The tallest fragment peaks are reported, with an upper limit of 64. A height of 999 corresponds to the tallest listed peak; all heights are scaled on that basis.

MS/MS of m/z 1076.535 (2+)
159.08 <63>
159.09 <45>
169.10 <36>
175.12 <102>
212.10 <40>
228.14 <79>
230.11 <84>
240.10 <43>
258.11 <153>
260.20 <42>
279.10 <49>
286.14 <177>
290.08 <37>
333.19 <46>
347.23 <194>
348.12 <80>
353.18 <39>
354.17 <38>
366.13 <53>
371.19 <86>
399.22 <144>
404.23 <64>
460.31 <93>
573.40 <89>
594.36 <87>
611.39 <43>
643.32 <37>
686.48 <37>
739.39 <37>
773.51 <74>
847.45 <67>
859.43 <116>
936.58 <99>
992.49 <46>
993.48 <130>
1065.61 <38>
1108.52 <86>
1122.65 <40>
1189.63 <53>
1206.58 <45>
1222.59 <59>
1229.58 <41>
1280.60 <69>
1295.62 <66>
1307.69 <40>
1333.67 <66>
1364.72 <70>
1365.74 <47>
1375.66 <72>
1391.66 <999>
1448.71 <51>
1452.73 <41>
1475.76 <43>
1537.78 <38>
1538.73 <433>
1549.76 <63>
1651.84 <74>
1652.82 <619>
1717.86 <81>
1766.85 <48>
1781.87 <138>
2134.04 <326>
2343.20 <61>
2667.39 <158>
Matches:
* QEIEC[+57.0215]QNQE[+57.0215]YSLLLSIK (70%)
Neutral mass: 2151.055 Da
Peak assignments: 260.20 -> y(2), 347.23 -> y(3), 460.31 -> y(4), 573.40 -> y(5), 686.48 -> y(6), 773.51 -> y(7), 936.58 -> y(8), 1122.65 -> y(9), 1364.72 -> y(11), 1652.82 -> y(13), 1781.87 -> y(14), 258.11 -> b(2), 371.19 -> b(3), 1475.76 -> y(12)-NH3, 240.10 -> b(2)-H2O, 353.18 -> b(3)-H2O, 354.17 -> b(3)-NH3, 230.11 -> a(2)

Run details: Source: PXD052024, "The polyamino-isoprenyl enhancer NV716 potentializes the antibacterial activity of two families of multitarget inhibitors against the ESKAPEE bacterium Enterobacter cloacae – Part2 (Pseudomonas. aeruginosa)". In terms of species, the sample is from Pseudomonas aeruginosa BWHPSA046. Sample conditions: strain: PAO1; material: total cell lysate; extract: streptavidin enrichment of desthiobiotin-clicked proteins. The sample was digested using trypsin. Spectra from Q Exactive Plus. Fragments with a clear isotope pattern were recalculated as singly charged ions.